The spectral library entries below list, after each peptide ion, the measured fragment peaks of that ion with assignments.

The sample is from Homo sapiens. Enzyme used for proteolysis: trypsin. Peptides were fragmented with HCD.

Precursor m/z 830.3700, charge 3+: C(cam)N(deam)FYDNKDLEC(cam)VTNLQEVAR
175.119 320 y1
185.165 208
213.160 139
227.102 190
231.043 279
234.169 122
237.135 248
246.156 249 y2
258.054 169 b2-H2O
259.038 136 b2-NH3
276.065 854 b2
298.139 179
298.176 412
336.203 158
345.224 176 y3
369.250 135
397.245 225
423.134 190 b3
474.268 249 y4
543.222 139
572.368 162
602.328 486 y5
664.340 167
715.414 293 y6
777.432 156
807.470 608
890.512 157
897.438 268
913.473 145 y8-NH3
922.496 166
930.498 999 y8
956.477 166
973.434 198
1021.567 195
1029.556 240 y9
1150.618 221
1189.608 213 y10
1190.594 143
1263.695 284
1432.721 128
Estimated probability: 0.99

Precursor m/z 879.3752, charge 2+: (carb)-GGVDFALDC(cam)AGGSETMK
110.072 110
120.081 140 imm(F)
129.102 241 y1-H2O
130.086 128 y1-NH3
147.113 232 y1
155.081 55
158.056 115 b2
191.118 50 int(FA-CO)
201.124 116
219.113 59 int(FA)
229.131 251 a3
242.150 106
257.125 398 b3
270.144 57
272.124 304 int(GVD)
274.139 241
278.154 111 y2
329.147 302
334.140 124 int(DFA)
372.152 999 b4
379.201 176 y3
491.224 133 y4-NH3
519.221 493 b5
590.255 397 b6
652.295 167 y6
706.306 150
709.321 325 y7
780.355 137 y8
873.889 48
874.894 62
940.389 249 y9
982.263 56
982.494 92
1055.411 587 y10
1132.484 54
1168.494 448 y11
1239.532 334 y12
1241.516 55
1501.605 115 y14
1502.615 118 y14 13C
Estimated probability: 0.99

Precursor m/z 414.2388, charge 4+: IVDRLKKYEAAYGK
69.070 58
70.066 181
72.081 480 imm(V)
74.060 61 y1 2+
84.045 86 imm(E-H2O)
84.081 211 imm(K-NH3)
86.097 999 imm(L/I)
88.039 36 imm(D)
88.106 48
90.095 33
102.055 82 imm(E)
104.053 54
110.071 116
120.080 125
129.102 281 y1-H2O
130.086 67 y1-NH3
133.127 114
136.075 266 imm(Y)
137.116 38
143.117 39
147.112 85 y1
173.128 47
185.164 96 a2
186.123 36 y2-H2O
204.133 113 y2
215.138 41
248.189 192
367.196 59 y3
370.741 39
398.977 44
399.230 33
448.304 59
452.270 37
481.263 113 y12 3+
508.280 43
509.270 57 y5
514.286 302 y13 3+
612.379 33
638.311 34 y6
696.349 55
Estimated probability: 0.99